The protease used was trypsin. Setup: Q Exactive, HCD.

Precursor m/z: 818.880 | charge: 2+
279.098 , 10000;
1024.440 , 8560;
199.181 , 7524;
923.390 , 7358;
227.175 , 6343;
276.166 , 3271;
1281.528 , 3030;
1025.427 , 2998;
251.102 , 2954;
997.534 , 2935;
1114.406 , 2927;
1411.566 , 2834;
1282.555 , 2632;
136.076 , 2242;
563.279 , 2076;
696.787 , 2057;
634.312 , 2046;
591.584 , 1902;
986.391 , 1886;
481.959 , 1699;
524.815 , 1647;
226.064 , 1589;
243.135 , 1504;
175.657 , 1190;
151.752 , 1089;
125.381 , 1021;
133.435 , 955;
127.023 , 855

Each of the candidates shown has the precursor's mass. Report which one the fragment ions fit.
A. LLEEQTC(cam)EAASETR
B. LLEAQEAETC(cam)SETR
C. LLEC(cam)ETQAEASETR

The answer is A, LLEEQTC(cam)EAASETR. Matched b and y ions: 7 for A, 3 for B and 4 for C.

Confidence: 99%
Assigned peaks: 199.181 -> a_2; 227.175 -> b_2; 243.135 -> LE internal; 276.166 -> y_2; 563.279 -> y_5; 634.312 -> y_6; 696.787 -> y_12-H2O++; 923.390 -> y_8; 1024.440 -> y_9; 1281.528 -> y_11